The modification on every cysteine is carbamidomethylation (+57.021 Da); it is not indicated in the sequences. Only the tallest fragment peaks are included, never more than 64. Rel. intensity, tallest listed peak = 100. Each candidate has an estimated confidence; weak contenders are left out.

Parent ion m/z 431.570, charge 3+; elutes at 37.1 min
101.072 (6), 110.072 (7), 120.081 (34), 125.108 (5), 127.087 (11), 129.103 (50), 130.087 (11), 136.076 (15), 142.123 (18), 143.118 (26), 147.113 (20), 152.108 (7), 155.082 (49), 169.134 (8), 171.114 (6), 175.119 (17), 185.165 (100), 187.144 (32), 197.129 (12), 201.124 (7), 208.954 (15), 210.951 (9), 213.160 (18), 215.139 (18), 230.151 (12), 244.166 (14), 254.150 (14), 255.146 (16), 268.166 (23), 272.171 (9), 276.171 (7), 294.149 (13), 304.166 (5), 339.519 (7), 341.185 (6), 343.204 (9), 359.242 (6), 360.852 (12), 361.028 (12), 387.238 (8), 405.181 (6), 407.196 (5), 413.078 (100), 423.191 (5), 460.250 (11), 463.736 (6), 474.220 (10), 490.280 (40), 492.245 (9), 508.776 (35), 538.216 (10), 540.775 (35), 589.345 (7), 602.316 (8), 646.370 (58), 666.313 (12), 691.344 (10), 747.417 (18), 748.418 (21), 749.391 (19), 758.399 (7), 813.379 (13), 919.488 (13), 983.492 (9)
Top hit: LVPGLFKDEM[Oxidation]K
How sure: confident, 99%
Modified residues: oxidation on M10 | Molecular formula: C59H97N13O17S | Theoretical neutral mass: 1291.6846 Da | Intensity explained: 43% | Bonds covered: 9 of 10 | Protein's organism: Homo sapiens | Precursor neutral mass: 1291.688 Da
Peak labels:
185.165 → a2
129.103 → y1-H2O
508.776 → y9-CH4SO^2+
540.775 → y9^2+
120.081 → imm(F)
268.166 → int(PGL)
147.113 → y1
213.160 → b2
254.150 → int(VPG)
919.488 → y8-CH4SO
813.379 → y6
294.149 → y2
360.852 → y9^3+
230.151 → y2-CH4SO
666.313 → y5
460.250 → y8-CH4SO^2+
130.087 → y1-NH3
474.220 → y4-CH4SO
538.216 → y4
492.245 → y8^2+
983.492 → y8
602.316 → y5-CH4SO
405.181 → y3-H2O
463.736 → y7^2+
407.196 → y6^2+
423.191 → y3

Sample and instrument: The sample is from Homo sapiens. The study examines how the deubiquitinase USP7 and TRIM27 contribute to the non-canonical PRC1.1 Polycomb complex in leukemia cells. GFP-tagged Polycomb subunits or USP7 were pulled down from K562 nuclear extracts, and interactors were quantified label-free. Pull-downs compared USP7 inhibitor (P22077) treatment with DMSO vehicle. Sample details: strain: K562; genotype: expressing GFP-RING1B; treatment: vehicle (DMSO); extract: GFP-Trap pull-down. The proteins underwent trypsin digestion. Precursors were fragmented using HCD; instrument: Q Exactive.